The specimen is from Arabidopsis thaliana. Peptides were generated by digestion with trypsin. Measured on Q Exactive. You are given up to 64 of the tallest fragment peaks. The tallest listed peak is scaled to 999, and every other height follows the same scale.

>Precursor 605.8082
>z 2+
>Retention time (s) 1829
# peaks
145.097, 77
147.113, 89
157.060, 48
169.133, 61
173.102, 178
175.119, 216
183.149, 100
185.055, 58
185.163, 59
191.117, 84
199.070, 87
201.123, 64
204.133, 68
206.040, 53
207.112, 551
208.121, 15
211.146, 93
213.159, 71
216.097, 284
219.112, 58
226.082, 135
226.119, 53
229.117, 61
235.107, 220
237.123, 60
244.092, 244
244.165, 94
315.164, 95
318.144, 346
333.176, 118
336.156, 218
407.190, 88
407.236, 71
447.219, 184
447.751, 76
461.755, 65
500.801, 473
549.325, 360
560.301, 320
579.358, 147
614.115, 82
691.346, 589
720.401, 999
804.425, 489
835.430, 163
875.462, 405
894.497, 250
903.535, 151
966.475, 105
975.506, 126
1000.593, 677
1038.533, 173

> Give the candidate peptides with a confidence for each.
ATYALMLNEGK
Probability correct: 99%
Lower-ranked matches: nothing close

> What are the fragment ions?
145.097 is a2; 147.113 is y1; 204.133 is y2; 315.164 is y3-H2O; 318.144 is b3-H2O; 333.176 is y3; 336.156 is b3; 407.190 is b4; 447.219 is y4; 560.301 is y5; 691.346 is y6; 804.425 is y7; 875.462 is y8; 1038.533 is y9

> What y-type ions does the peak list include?
y1, y2, y3, y4, y5, y6, y7, y8 and y9.